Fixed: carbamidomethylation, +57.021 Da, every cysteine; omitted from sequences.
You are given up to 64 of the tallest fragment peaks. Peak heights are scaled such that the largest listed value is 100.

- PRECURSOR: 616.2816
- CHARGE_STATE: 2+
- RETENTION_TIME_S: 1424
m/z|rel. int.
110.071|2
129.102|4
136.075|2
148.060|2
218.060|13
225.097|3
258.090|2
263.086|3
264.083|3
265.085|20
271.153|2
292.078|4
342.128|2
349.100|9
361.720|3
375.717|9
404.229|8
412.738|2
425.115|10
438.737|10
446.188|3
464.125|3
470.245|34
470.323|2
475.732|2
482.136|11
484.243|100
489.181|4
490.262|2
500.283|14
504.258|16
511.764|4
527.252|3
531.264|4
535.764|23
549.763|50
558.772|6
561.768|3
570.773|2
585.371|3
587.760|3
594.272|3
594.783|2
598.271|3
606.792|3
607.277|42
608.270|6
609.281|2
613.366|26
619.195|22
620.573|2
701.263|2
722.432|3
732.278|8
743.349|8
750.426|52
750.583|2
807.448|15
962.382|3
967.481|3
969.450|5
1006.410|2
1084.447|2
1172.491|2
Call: RLTELHGCMD
Chance of being right: 0.99
PTMs: only the fixed ones; Chemical formula: C49H82N16O17S2; Error: +0.1 ppm; Bond coverage: 6 of 9
Peak labels: 110.071 immonium H; 218.060 int(GC); 264.083 int(CM-CO); 265.085 y2; 292.078 int(CM); 349.100 int(GCM); 375.717 b6 2+; 404.229 b7 2+; 425.115 y3; 464.125 y4-H2O; 475.732 b8-NH3 2+; 482.136 y4; 484.243 b8 2+; 500.283 b4; 549.763 b9 2+; 585.371 a5; 607.277 precursor-H2O 2+; 613.366 b5; 619.195 y5; 722.432 a6; 732.278 y6; 750.426 b6; 807.448 b7; 967.481 b8

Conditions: Sample details: run type: standard. Fragmentation | HCD. Source: synthetic peptides.